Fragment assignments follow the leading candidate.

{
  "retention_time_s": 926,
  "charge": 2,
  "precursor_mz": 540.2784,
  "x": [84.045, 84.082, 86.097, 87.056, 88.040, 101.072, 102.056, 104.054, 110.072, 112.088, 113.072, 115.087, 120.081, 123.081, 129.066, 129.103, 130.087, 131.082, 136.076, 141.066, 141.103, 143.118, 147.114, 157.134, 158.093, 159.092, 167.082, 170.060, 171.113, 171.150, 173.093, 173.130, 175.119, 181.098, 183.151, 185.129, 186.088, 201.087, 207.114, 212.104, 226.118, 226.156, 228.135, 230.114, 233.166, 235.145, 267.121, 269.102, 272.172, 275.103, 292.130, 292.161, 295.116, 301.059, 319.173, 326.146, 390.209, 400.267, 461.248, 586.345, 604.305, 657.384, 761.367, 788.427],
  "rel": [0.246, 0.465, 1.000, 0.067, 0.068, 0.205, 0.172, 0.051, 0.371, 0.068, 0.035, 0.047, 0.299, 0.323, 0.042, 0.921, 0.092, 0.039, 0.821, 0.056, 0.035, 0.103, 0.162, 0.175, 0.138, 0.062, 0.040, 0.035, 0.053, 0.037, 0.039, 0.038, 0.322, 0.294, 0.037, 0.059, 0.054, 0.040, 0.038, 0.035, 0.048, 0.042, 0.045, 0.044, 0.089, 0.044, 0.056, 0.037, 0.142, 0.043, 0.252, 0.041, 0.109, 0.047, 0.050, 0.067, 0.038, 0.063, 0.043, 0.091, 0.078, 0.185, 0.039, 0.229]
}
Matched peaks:
imm. Q-NH3 84.05
imm. K-NH3 84.08
imm. Q 101.07
imm. M 104.05
imm. R-NH3 112.09
imm. Y 136.08
y1-NH3 158.09
imm. W 159.09
y1 175.12
y2 272.17
b2-NH3 275.10
b2 292.13
y3 400.27
y4 586.35
y5 657.38
y6 788.43
Match: YQMAWKPR
ID confidence: 99%
Alternative assignments: none in contention
Modifications: none; Theoretical neutral mass: 1078.5382 Da; Mass error: +3.7 ppm; Intensity explained: 37%; Source protein: Alginate export domain-containing protein (NITMOv2_4425, A0A0K2GIM6); Organism: Nitrospira moscoviensis; Precursor neutral mass: 1078.542 Da; Residues whose order the peaks leave open: Y1-Q2

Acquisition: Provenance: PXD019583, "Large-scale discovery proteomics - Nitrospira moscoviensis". The origin of the sample is Nitrospira moscoviensis. Experimental condition: strain: M-1; genome: NZ_CP011801.1; material: cells; medium: NOB mineral salts medium with nitrite; setting: membrane bioreactor, steady state; extract: membrane protein fraction (DDM solubilised). Proteolysis was carried out with trypsin. The experiment used Q Exactive as its mass spectrometer.